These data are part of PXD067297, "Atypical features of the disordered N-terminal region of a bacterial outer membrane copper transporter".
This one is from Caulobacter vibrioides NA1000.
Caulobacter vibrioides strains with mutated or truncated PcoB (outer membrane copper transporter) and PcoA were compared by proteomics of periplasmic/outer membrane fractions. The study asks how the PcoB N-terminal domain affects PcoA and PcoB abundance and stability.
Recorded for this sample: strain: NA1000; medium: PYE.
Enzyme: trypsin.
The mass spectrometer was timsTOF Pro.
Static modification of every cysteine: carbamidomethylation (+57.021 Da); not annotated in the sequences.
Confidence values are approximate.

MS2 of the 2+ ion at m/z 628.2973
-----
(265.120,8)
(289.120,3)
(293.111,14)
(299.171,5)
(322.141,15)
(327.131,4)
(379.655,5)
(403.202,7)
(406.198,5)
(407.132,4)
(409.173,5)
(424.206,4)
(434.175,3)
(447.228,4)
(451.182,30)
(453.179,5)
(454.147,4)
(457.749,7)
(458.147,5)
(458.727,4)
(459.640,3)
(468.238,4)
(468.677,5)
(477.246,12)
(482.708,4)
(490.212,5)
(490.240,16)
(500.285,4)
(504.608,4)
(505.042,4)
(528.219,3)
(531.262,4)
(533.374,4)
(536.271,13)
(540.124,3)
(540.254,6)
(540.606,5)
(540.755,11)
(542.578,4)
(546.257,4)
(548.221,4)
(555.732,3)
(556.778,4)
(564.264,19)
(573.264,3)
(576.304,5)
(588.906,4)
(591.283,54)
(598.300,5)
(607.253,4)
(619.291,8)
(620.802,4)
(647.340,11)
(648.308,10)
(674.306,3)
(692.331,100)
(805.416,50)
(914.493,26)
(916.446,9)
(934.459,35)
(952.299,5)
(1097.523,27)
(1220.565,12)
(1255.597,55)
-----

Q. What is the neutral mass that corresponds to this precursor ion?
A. From (m/z − 1.00728) × 2 we get 1254.580 Da.

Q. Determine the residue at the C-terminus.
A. Arginine, written R.

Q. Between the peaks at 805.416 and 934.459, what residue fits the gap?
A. The gap comes to 129.043. The residue that fits is glutamate (E), residue mass 129.043.

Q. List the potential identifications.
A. SAYELTTSNNR 0.99

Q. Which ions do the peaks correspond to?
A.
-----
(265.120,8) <int(YE-CO)>
(289.120,3) <n/a>
(293.111,14) <int(YE)>
(299.171,5) <n/a>
(322.141,15) <b3>
(327.131,4) <n/a>
(379.655,5) <n/a>
(403.202,7) <y3>
(406.198,5) <int(YEL)>
(407.132,4) <n/a>
(409.173,5) <n/a>
(424.206,4) <n/a>
(434.175,3) <n/a>
(447.228,4) <n/a>
(451.182,30) <b4>
(453.179,5) <n/a>
(454.147,4) <n/a>
(457.749,7) <n/a>
(458.147,5) <n/a>
(458.727,4) <y8-H2O 2+>
(459.640,3) <n/a>
(468.238,4) <n/a>
(468.677,5) <n/a>
(477.246,12) <n/a>
(482.708,4) <n/a>
(490.212,5) <n/a>
(490.240,16) <y4>
(500.285,4) <n/a>
(504.608,4) <n/a>
(505.042,4) <n/a>
(528.219,3) <n/a>
(531.262,4) <n/a>
(533.374,4) <n/a>
(536.271,13) <a5>
(540.124,3) <n/a>
(540.254,6) <y9-H2O 2+>
(540.606,5) <n/a>
(540.755,11) <y9-NH3 2+>
(542.578,4) <n/a>
(546.257,4) <b5-H2O>
(548.221,4) <n/a>
(555.732,3) <n/a>
(556.778,4) <n/a>
(564.264,19) <b5>
(573.264,3) <n/a>
(576.304,5) <n/a>
(588.906,4) <n/a>
(591.283,54) <y5>
(598.300,5) <n/a>
(607.253,4) <n/a>
(619.291,8) <p-H2O 2+>
(620.802,4) <n/a>
(647.340,11) <n/a>
(648.308,10) <n/a>
(674.306,3) <n/a>
(692.331,100) <y6>
(805.416,50) <y7>
(914.493,26) <n/a>
(916.446,9) <y8-H2O>
(934.459,35) <y8>
(952.299,5) <n/a>
(1097.523,27) <y9>
(1220.565,12) <n/a>
(1255.597,55) <p>
-----

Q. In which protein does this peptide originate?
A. TonB-dependent receptor (CCNA_01859, A0A0H3C8C8), residues 604 to 614.

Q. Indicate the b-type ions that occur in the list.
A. b3, b4 and b5.

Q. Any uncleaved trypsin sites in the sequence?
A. None present.

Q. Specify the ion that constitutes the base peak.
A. m/z 692.331: y6, the last 6 residues (TTSNNR), charge 1+.